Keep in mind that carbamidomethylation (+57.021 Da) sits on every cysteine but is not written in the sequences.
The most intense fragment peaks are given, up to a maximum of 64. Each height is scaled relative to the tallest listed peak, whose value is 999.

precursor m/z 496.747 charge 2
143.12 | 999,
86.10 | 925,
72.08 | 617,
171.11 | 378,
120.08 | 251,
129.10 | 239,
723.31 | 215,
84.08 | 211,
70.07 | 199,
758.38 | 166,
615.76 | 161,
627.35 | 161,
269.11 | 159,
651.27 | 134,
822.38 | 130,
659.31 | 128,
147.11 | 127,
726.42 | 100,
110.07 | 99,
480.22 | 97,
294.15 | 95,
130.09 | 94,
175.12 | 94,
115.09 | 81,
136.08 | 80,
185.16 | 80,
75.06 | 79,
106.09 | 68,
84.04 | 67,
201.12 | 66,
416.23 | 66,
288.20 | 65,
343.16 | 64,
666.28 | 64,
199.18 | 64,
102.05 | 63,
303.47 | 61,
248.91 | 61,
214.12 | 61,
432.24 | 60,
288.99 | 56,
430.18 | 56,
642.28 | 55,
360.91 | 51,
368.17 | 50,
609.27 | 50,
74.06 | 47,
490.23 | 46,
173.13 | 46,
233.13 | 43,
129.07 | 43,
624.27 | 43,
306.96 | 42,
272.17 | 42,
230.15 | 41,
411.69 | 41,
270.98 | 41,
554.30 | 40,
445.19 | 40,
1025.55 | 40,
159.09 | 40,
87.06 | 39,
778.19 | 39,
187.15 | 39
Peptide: GIVNEWM[Oxidation]K
Confidence: 0.99
Other contenders: nothing close
Molecular formula: C44H69N11O13S; Explained intensity: 62%; Cleavages seen: 6 of 7; Protein: Probable nitronate monooxygenase (BATR1942_13470, A0ABN3ZDC5); Residues: 274-281; Taxon: Bacillus atrophaeus; Order not fixed by the main ion series: G1-I2
Fragment ions: 72.08 = imm V, 84.04 = imm E-H2O, 84.08 = imm K-NH3, 86.10 = imm L/I, 87.06 = imm N, 102.05 = imm E, 129.10 = y1-H2O, 130.09 = y1-NH3, 143.12 = a2, 147.11 = y1, 159.09 = imm W, 171.11 = b2, 214.12 = internal-VN, 230.15 = y2-CH4SO, 294.15 = y2, 343.16 = internal-VNE, 411.69 = y6²⁺, 416.23 = y3-CH4SO, 480.22 = y3, 609.27 = y4, 659.31 = y5-CH4SO, 723.31 = y5, 758.38 = y6-CH4SO, 822.38 = y6

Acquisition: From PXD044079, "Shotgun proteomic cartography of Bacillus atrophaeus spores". The specimen is from Bacillus atrophaeus ATCC 9372. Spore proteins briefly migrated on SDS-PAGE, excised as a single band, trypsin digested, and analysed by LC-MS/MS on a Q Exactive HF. The sample: strain: ATCC 9372; material: spores; extract: SDS-PAGE single band, trypsin digest. The proteins were cleaved with trypsin. Mass spectrometer used: Q Exactive HF.